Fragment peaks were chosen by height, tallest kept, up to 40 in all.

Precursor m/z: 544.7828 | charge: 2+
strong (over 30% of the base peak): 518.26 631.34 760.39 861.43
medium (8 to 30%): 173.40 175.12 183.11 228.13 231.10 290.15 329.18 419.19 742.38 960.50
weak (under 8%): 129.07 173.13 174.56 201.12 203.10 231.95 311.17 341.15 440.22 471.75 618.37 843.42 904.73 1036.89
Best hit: GAVTEIVEDR
Posterior probability: 99%
Modified residues: none
Bond coverage: 8 of 9
Order not fixed by the main ion series: G1-A2
Fragment matches:
129.07  b2
173.13  internal VT-CO
175.12  y1
183.11  internal VT-H2O
201.12  internal VT
203.10  internal TE-CO
228.13  b3
231.10  internal TE
290.15  y2
311.17  b4-H2O
329.18  b4
419.19  y3
440.22  b5-H2O
471.75  y8-H2O++
518.26  y4
631.34  y5
742.38  y6-H2O
760.39  y6
843.42  y7-H2O
861.43  y7
960.50  y8

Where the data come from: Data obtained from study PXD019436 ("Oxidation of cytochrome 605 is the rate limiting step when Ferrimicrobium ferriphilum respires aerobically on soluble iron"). Organism: Ferrimicrobium acidiphilum DSM 19497. Conditions of this sample: strain: DSM 19497; material: cells. Digestion was done with trypsin. The measurements used Orbitrap Fusion as the mass spectrometer and HCD for fragmentation.